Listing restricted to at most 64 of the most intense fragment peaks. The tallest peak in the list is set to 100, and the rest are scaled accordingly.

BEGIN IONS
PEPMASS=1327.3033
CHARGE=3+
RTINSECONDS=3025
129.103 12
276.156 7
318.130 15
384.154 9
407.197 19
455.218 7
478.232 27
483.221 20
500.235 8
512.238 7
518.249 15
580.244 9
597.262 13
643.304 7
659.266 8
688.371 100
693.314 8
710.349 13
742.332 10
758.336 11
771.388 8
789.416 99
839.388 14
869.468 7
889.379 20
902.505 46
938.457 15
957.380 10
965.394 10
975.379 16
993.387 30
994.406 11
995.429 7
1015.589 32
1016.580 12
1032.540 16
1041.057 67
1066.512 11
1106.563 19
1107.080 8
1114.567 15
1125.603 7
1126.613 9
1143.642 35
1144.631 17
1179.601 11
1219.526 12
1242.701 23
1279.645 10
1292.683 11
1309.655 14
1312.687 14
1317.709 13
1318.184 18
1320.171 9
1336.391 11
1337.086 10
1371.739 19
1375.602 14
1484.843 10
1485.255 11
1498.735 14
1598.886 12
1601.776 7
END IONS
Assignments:
276.156	y2 +EK
407.197	y3 +M
478.232	y4 +A
688.371	y6 +PI
789.416	y7 +T
902.505	y8 +I
1015.589	y9 +L
1143.642	y10 +Q
1242.701	y11 +V
1371.739	y12 +E
1484.843	y13 +L
1598.886	y14 +N
1041.057	y19^2
1114.567	y20^2 +M(ox)
318.130	b3 +TTD
518.249	b5 +VT
995.429	b10
129.103	y1-H2O
1126.613	y10-NH3
1032.540	y19-NH3^2
500.235	b5-H2O
384.154	int(PGDN)
483.221	int(PGDNV)
512.238	int(PEGVE)
597.262	int(PGDNVN)
Interpretation: TTDVTGCCTLPEGVEM(ox)VM(ox)PGDNVNLEVQLITPIAMEK (confidence 90%)
PTMs: oxidation on M16 and oxidation on M18; Formula: C167H279N41O60S5; Precursor error: +5.9 ppm; Explained intensity: 58%; Bonds covered: 17 of 36; Organism: Akkermansia muciniphila; Observed mass: 3978.888 Da; Residues whose order the peaks leave open: T1-D3, V4-T5, G6-L10, P11-V17, P19-V23, P32-I33, E36-K37

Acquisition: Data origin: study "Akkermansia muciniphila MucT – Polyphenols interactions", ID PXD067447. In terms of species, the sample is from Akkermansia muciniphila ATCC BAA-835. Recorded for this sample: strain: MucT (ATCC BAA-835); material: cells; medium: basal medium; treatment: vehicle control; time: 21 h. The peptides result from digestion with trypsin. Instrument and fragmentation method: Orbitrap Exploris 480, HCD.